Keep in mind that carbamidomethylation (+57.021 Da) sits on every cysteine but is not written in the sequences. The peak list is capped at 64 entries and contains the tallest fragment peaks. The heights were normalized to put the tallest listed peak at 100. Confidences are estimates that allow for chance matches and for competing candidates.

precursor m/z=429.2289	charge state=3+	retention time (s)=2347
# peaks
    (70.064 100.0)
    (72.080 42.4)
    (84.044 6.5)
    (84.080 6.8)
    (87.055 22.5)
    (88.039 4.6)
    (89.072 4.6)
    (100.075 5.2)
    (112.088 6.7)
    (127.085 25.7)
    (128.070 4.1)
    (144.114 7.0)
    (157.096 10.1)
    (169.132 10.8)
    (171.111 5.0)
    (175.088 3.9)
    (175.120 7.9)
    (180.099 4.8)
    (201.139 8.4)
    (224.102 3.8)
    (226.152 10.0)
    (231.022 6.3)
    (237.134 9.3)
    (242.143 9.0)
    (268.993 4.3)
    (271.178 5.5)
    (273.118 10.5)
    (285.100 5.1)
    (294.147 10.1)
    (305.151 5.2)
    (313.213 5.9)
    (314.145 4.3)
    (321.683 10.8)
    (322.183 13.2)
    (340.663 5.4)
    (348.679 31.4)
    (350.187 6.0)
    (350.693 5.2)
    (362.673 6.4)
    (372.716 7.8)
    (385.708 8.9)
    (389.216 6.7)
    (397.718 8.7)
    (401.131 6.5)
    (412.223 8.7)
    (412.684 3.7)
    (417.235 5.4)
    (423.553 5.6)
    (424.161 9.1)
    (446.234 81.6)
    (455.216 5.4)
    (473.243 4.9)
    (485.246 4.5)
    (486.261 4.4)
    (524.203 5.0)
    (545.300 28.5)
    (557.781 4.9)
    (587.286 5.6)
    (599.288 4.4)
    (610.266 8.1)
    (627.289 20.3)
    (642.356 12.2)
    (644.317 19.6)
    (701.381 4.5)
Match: K(+43.01)VAMNGPVGVDR - probable
Mods: carbamylation on K1 | Formula: C53H92N18O17S | Share of listed intensity explained: 65% | Source protein: Small ribosomal subunit protein eS19 (rps19R, I3R5X7) | Position in protein: 59-70 | Organism: Haloferax mediterranei | Observed mass: 1284.665 Da
Ions assigned: 70.06 immonium P, 446.23 y4, 72.08 immonium V, 545.30 y5, 127.09 b2-H2O 2+, 87.06 immonium N, 627.29 b6-NH3, 644.32 b6, 642.36 y6, 321.68 y6 2+, 273.12 y2-NH3, 294.15 b5 2+, 157.10 internal VG, 237.13 b4 2+, 175.12 y1, 144.11 a1, 112.09 immonium R-NH3, 389.22 y3, 362.67 b7-NH3 2+, 350.19 y7 2+, 587.29 b5, 423.55 p-NH3 3+, 271.18 b2, 171.11 internal VA, 557.78 y11 2+, 88.04 immonium D, 314.15 b6-NH3 2+

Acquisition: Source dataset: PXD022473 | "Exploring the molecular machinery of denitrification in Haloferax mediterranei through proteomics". Organism of origin: Haloferax mediterranei ATCC 33500. Experimental condition: strain: R-4 (ATCC 33500); material: membrane fraction (detergent micelles); genotype: wild type; treatment: anaerobic with 50 mM nitrate (denitrifying); time: 6 days anaerobic incubation; medium: 20% salt water with 0.5% yeast extract; extract: Triton X-100 solubilised membrane proteins; method: reversed-phase peptide LC, positive ESI QTOF, Auto MS/MS. Proteolytic enzyme: trypsin. The technique used to fragment the peptides was CID.